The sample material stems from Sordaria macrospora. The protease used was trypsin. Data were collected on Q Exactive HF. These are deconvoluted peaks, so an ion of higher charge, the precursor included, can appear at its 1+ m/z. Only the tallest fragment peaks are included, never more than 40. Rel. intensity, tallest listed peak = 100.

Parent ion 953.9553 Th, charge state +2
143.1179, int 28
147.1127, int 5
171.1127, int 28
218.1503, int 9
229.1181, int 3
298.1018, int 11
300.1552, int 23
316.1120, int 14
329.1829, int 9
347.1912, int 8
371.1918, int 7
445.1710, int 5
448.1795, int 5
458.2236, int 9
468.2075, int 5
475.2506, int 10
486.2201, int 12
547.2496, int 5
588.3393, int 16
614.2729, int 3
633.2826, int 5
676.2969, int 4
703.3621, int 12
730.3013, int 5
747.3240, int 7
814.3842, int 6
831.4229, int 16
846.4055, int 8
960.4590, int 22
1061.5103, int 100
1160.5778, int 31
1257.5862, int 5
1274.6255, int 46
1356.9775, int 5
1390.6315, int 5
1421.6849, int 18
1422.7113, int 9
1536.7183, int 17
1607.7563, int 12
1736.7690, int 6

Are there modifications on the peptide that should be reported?
No modification to report.

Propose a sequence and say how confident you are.
AVEADFNVTEQDLQEAK
Estimated probability: 0.99

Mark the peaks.
a2 at 143.12; y1 at 147.11; b2 at 171.11; y2 at 218.15; int VE at 229.12; int EAD-18 at 298.10; b3 at 300.16; int EAD at 316.11; y3-18 at 329.18; y3 at 347.19; b4 at 371.19; int ADFN at 448.18; y4-17 at 458.22; b5-18 at 468.21; y4 at 475.25; b5 at 486.22; y5 at 588.34; b6 at 633.28; y6 at 703.36; b7-17 at 730.30; b7 at 747.32; y7-17 at 814.38; y7 at 831.42; b8 at 846.41; y8 at 960.46; y9 at 1061.51; y10 at 1160.58; y11-17 at 1257.59; y11 at 1274.63; y12 at 1421.68; y13 at 1536.72; y14 at 1607.76

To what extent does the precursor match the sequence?
The m/z calculates to 953.9551, so the error is +0.2 ppm.